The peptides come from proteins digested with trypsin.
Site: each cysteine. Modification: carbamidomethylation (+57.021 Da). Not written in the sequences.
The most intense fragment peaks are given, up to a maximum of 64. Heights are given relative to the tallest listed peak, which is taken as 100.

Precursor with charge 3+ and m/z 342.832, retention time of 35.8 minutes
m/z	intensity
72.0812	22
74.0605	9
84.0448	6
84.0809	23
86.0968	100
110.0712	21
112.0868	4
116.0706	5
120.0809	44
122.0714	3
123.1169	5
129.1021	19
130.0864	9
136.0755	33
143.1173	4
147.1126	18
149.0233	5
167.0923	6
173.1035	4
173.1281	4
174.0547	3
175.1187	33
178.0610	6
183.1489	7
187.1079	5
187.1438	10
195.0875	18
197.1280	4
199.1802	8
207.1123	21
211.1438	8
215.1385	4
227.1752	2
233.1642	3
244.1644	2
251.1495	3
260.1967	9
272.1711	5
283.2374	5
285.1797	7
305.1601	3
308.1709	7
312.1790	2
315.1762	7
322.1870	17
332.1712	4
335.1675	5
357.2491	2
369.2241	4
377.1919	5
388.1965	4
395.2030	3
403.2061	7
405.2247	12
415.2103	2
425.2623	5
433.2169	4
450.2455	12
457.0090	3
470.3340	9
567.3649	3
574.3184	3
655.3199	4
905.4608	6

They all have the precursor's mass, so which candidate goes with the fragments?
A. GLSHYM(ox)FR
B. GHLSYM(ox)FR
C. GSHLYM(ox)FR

Which one? B, GHLSYM(ox)FR. b and y ions that find a matching peak: 3 for A, 5 for B and 3 for C.

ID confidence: almost certain
Fragment annotation:
  86.0968 L/I immonium
  120.0809 F immonium
  136.0755 Y immonium
  175.1187 y1
  110.0712 H immonium
  195.0875 b2
  322.1870 y2
  405.2247 y3-CH4SO
  308.1709 b3
  905.4608 y7-CH4SO
  167.0923 a2
  377.1919 b4-H2O
  655.3199 y5-CH4SO
  112.0868 R-NH3 immonium
  251.1495 internal HL
  305.1601 y2-NH3
  395.2030 b4